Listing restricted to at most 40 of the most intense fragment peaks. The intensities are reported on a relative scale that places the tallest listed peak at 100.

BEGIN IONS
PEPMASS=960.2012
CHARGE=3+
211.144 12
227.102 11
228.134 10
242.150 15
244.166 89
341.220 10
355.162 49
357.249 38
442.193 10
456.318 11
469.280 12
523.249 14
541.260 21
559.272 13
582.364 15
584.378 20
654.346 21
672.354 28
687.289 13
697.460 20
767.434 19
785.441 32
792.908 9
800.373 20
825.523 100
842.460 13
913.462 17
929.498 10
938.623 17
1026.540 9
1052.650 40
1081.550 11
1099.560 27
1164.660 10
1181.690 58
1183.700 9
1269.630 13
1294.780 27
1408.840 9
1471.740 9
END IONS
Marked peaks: 211.144 internal LP, 227.102 internal PE, 228.134 internal NL, 242.150 internal QL, 244.166 y2, 341.220 internal IQV, 355.162 b4-H2O, 357.249 y3, 442.193 b5-H2O, 456.318 y4, 541.260 b6-H2O, 559.272 b6, 584.378 y5, 654.346 b7-H2O, 672.354 b7, 697.460 y6, 767.434 b8-H2O, 785.441 b8, 825.523 y8, 842.460 b9, 929.498 b10, 1052.650 y10, 1099.560 b12-H2O, 1164.660 y11-NH3, 1181.690 y11, 1294.780 y12, 1471.740 b15
Match: EGVSSVLLGSSTPEQLIENLGAIQVLPK - near certain, 99%
Chemical formula: C127H216N32O43 | Theoretical neutral mass: 2877.5699 Da | Precursor mass error: +4.1 ppm | Bonds covered: 15 of 27 | From protein: Voltage-gated potassium channel subunit beta-1 (Kcnab1, P63143) | Order not shown by the fragments: E1-V6, S11-Q15, N19-L20, G21-A22, P27-K28

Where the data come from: Species: Mus musculus. Experimental condition: material: brain. The protease here was trypsin. Instrument of acquisition: Q Exactive.